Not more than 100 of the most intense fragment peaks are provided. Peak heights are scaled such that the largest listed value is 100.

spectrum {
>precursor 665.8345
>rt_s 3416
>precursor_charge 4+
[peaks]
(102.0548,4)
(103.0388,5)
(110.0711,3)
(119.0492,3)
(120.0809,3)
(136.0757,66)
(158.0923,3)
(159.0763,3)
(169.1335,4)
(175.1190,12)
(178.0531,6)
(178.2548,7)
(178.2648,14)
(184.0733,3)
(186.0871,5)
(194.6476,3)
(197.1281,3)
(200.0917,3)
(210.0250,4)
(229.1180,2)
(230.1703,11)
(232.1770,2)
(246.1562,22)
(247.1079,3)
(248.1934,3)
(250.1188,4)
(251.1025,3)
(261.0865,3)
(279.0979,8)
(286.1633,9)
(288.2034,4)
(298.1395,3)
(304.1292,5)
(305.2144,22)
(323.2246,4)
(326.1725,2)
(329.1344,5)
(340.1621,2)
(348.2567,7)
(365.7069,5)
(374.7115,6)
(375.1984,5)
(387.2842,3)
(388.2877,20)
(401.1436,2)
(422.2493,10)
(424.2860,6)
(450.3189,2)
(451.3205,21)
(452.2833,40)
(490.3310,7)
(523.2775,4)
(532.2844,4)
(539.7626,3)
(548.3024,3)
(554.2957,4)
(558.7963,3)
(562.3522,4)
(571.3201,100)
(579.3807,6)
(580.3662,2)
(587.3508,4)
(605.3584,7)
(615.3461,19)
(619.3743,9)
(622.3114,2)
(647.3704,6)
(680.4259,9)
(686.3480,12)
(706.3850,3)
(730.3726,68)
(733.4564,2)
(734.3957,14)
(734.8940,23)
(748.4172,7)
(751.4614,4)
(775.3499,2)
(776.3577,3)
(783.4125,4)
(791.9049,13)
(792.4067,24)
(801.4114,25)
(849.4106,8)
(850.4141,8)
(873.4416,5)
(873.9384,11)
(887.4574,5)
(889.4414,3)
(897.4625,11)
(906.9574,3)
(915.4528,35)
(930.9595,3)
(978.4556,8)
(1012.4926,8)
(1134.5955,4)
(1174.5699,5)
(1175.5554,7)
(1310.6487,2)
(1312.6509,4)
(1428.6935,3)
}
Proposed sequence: (tmtpro)-FYDANYDGK(tmtpro)EYDPVEAR 99%
Modified residues: a TMTpro tag on the N-terminus and a TMTpro tag on K9
Calculated mass: 2659.3051 Da
Explained intensity: 67%
Backbone bonds with an ion: 14 of 16
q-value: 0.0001
From protein: Microtubule-associated protein RP/EB family member 2 (Mapre2, Q8R001)
Observed mass: 2659.309 Da
Residues the ladder does not order: G8-K9, P13-V14
Ion assignments:
- y1, 175.1190
- y2, 246.1562
- y3, 375.1984
- y5, 571.3201
- y5^2, 286.1633
- y6, 686.3480
- y7, 849.4106
- y8, 978.4556
- y10^2, 734.3957
- y11^2, 791.9049
- y12^2, 873.4416
- b1, 452.2833
- b2, 615.3461
- b3, 730.3726
- b4, 801.4114
- b5, 915.4528
- y1-17, 158.0923
- y5-17, 554.2957
- a1, 424.2860
- a2, 587.3508
- a5, 887.4574
- int. PV-28, 169.1335
- int. AN, 186.0871
- int. PV, 197.1281
- int. VE, 229.1180
- int. YD-28, 251.1025
- int. YD, 279.0979
- int. PVE, 326.1725
- int. GK(tmtpro), 490.3310
- int. K(tmtpro)E, 562.3522
- int. DGK(tmtpro), 605.3584
- int. GK(tmtpro)E, 619.3743
- imm E, 102.0548
- imm F, 120.0809
- imm Y, 136.0757
- cleaved tag, 305.2144
- y10^2 13C, 734.8940
- y11^2 13C, 792.4067
- y7 13C, 850.4141

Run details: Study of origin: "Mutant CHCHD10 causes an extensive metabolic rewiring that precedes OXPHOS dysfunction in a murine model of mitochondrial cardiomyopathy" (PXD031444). The sample was taken from Mus musculus. Sample conditions: material: heart. Protease for the digest: trypsin. The spectra come from Orbitrap Fusion Lumos, and fragmentation was by HCD.